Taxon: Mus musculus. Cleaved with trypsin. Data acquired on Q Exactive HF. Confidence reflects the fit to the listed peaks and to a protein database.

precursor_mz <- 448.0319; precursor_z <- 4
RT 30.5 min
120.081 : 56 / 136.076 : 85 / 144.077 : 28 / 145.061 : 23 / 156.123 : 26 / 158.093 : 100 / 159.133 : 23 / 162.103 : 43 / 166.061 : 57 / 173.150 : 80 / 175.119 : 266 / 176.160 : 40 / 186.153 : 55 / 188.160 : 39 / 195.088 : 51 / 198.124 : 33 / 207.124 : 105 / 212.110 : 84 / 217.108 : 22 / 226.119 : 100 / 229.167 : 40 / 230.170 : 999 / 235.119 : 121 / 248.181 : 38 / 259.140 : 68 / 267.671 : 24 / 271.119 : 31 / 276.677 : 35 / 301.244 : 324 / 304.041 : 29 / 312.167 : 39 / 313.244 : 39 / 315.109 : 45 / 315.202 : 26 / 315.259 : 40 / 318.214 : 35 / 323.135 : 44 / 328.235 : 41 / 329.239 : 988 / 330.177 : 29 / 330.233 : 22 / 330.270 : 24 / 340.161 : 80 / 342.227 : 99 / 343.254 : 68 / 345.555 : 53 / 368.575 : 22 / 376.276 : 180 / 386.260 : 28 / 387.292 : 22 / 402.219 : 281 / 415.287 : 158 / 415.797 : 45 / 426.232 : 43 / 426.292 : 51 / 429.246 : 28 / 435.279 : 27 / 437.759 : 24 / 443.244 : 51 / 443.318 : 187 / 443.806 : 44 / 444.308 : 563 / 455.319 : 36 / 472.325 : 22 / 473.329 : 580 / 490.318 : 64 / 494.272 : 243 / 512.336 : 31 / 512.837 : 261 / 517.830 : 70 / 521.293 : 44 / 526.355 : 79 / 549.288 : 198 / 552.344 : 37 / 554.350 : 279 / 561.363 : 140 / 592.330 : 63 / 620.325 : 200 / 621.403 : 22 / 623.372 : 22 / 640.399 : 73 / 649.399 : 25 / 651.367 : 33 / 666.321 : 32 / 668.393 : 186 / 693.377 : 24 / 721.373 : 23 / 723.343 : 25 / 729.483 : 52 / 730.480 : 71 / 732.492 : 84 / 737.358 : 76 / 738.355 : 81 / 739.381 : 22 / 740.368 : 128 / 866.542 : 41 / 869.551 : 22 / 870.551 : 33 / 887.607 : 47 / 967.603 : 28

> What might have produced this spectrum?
{"(tmt)-VPQNPHGK(tmt)PK(tmt)": "secure, 99%"}

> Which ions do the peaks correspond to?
{"376.276": "y_1 +K(tmt)", "473.329": "y_2 +P", "415.797": "y_3^2+ +K(tmt)", "887.607": "y_4 +G", "444.308": "y_4^2+", "512.837": "y_5^2+ +H", "342.227": "y_5^3+", "561.363": "y_6^2+ +P", "329.239": "b_1 +(tmt)-V", "426.292": "b_2 +P", "554.350": "b_3 +Q", "668.393": "b_4 +N", "455.319": "y_2-H2O", "651.367": "b_4-NH3", "443.244": "b_6-NH3^2+", "301.244": "a_1", "526.355": "a_3", "640.399": "a_4", "340.161": "internal PQN", "512.336": "internal GK(tmt)P", "552.344": "internal HGK(tmt)", "649.399": "internal PHGK(tmt)", "230.170": "cleaved tag"}

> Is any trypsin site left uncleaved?
No, none.